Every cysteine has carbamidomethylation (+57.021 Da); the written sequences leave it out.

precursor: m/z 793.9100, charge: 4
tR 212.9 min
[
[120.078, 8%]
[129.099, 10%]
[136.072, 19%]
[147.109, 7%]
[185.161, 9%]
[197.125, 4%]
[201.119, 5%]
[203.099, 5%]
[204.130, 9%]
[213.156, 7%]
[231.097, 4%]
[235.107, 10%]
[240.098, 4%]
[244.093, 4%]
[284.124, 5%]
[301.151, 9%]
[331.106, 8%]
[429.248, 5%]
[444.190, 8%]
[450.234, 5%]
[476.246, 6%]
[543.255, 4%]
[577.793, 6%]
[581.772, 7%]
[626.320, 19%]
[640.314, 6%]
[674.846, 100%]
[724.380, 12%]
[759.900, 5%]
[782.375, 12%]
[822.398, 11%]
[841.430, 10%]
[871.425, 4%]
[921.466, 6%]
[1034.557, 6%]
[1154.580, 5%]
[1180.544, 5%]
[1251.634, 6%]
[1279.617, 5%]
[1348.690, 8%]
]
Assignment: VLPPEVADGGVVDSGVYAVPPPAEREAPAEGK, 90%
PTMs: none
Formula: C141H222N36O47
Matched intensity: 51%
Bond coverage: 7 of 31
Source protein: Breast cancer anti-estrogen resistance protein 1 (BCAR1, P56945)
Location: 394-425
Protein's organism: Homo sapiens
Residues the ladder does not order: V1-V11, V12-V16, P22-K32
Ions assigned: 235.107: internal YA | 244.093: internal ADG | 450.234: y13^3 | 577.793: y11^2 | 626.320: y12^2 | 674.846: y13^2 | 724.380: y14^2 | 759.900: y15^2 | 841.430: y16^2 | 1034.557: b11 | 1154.580: y11 | 1251.634: y12 | 1348.690: y13

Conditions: The sample material stems from Homo sapiens. The sample: material: cell line; strain: TYKNUCP. Digestion was done with trypsin. Fragmentation: HCD.